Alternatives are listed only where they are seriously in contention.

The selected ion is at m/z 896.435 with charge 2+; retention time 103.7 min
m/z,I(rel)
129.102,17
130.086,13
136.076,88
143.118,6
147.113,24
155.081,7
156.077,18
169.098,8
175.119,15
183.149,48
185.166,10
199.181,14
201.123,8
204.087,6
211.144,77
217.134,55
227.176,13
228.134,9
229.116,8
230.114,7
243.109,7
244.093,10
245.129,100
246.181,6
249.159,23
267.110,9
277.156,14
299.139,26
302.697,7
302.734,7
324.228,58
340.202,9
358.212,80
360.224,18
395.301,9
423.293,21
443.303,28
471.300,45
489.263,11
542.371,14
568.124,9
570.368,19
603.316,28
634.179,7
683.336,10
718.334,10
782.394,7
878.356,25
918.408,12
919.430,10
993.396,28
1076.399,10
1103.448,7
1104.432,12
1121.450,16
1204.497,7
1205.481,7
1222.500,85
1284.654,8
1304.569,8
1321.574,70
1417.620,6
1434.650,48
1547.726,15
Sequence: FPIIVTQDC[Carbamidomethyl]DNENVK
Chance of being right: 99%
Modified residues: carbamidomethylation on C9
Elemental formula: C77H122N20O27S
Protein: Putative alpha-1,3-mannosyl-glycoprotein 2-beta-N-acetylglucosaminyltransferase (gly-13, Q11068)
Location: 123-137
Species: Caenorhabditis elegans
Measured neutral mass: 1790.855 Da
Order not fixed by the main ion series: F1-P2
Peaks accounted for:
y1 147.113
y2 246.181
y3 360.224
y4 489.263
y5 603.316
y6 718.334
y7 878.356
y8 993.396
y9 1121.450
y10 1222.500
y11 1321.574
y12 1434.650
y13 1547.726
b2 245.129
b3 358.212
b4 471.300
b5 570.368
y1-H2O 129.102
y1-NH3 130.086
y9-H2O 1103.448
y9-NH3 1104.432
y10-H2O 1204.497
y10-NH3 1205.481
y12-NH3 1417.620
b3-H2O 340.202
a2 217.134
a4 443.303
a5 542.371
int. PI-CO 183.149
int. II-CO 199.181
int. VT 201.123
int. PI 211.144
int. II 227.176
int. TQ 230.114
int. QD 244.093
int. PII 324.228

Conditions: The study's record names Caenorhabditis elegans and Homo sapiens. The protease used was trypsin. Precursors were fragmented using HCD; instrument: Q Exactive HF.